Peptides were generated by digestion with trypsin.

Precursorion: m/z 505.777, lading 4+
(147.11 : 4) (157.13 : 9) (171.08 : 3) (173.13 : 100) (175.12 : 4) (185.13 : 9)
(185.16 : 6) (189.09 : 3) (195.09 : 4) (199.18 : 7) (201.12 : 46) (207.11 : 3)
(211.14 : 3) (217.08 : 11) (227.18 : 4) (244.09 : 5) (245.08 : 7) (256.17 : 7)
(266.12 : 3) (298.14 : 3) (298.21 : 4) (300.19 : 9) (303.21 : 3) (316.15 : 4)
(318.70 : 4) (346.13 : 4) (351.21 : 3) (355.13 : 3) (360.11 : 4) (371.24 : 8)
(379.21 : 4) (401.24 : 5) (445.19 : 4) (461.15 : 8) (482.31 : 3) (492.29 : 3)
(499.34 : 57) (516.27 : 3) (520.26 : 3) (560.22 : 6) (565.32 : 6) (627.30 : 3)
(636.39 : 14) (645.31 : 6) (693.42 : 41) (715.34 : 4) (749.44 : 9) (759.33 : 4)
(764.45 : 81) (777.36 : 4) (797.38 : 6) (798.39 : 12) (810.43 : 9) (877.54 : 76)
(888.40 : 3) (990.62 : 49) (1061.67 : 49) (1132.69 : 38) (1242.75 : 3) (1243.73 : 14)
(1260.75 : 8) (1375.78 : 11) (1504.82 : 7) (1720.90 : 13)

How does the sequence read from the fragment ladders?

A precursor at m/z 505.777 with charge 4+ means a neutral mass of 2019.079 Da.

Start at 19.018 (water plus a proton) and follow the y series from the C-terminus:
y1 147.11: +128.09 = K
y2 303.21: +156.10 = R
y4 499.34: +196.13 = a gap, perhaps P + V
y5 636.39: +137.05 = H
y6 693.42: +57.03 = G
y7 764.45: +71.03 = A
y8 877.54: +113.09 = L/I
y9 990.62: +113.08 = L/I
y10 1061.67: +71.05 = A
y11 1132.69: +71.02 = A
y12 1260.75: +128.06 = Q
y13 1375.78: +115.03 = D
y14 1504.82: +129.04 = E
y16 1720.90: +216.08 = a gap, perhaps D + T, or E + S
Last y -> MH+ (whole peptide): 299.19 = unidentified residues

In the b series, reading runs from the N-terminus and begins at a proton (1.007):
b2 201.12: +200.11 = a gap, perhaps L/I + S, or T + V
b3 300.19: +99.07 = V
b4 401.24: +101.05 = T
b5 516.27: +115.03 = D
b6 645.31: +129.04 = E
b8 888.40: +243.09 = a gap, perhaps D + Q, or E + N, or G + W

The steps fix [gap 200.11]VTDEDQAALLAGH[gap 196.13]RK, where a mass stands for residues that they leave open. Each L may be isoleucine.

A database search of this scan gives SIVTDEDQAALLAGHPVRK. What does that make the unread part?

The gap of 200.11 is SI, calculated 200.116.
The gap of 196.13 is PV, calculated 196.121.
Total: 2019.075 Da calculated, 2019.079 Da from the precursor.

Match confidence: 99%
Marked peaks: 147.11 -> y(1), 157.13 -> internal AL-CO, 173.13 -> a(2), 185.13 -> internal AL, 189.09 -> internal TD-CO, 195.09 -> internal GH, 199.18 -> internal LL-CO, 201.12 -> b(2), 217.08 -> internal TD, 227.18 -> internal LL, 244.09 -> internal DQ, 245.08 -> internal DE, 256.17 -> internal AAL, 266.12 -> internal AGH, 298.14 -> internal VTD-H2O, 298.21 -> internal ALL, 300.19 -> b(3), 303.21 -> y(2), 316.15 -> internal VTD, 318.70 -> y(5)++, 346.13 -> internal TDE, 360.11 -> internal DED, 379.21 -> internal LAGH, 401.24 -> b(4), 445.19 -> internal VTDE, 461.15 -> internal TDED, 482.31 -> y(4)-NH3, 499.34 -> y(4), 516.27 -> b(5), 627.30 -> b(6)-H2O, 636.39 -> y(5), 645.31 -> b(6), 693.42 -> y(6), 764.45 -> y(7), 810.43 -> y(15)++, 877.54 -> y(8), 888.40 -> b(8), 990.62 -> y(9), 1061.67 -> y(10), 1132.69 -> y(11), 1243.73 -> y(12)-NH3, 1260.75 -> y(12), 1375.78 -> y(13), 1504.82 -> y(14), 1720.90 -> y(16)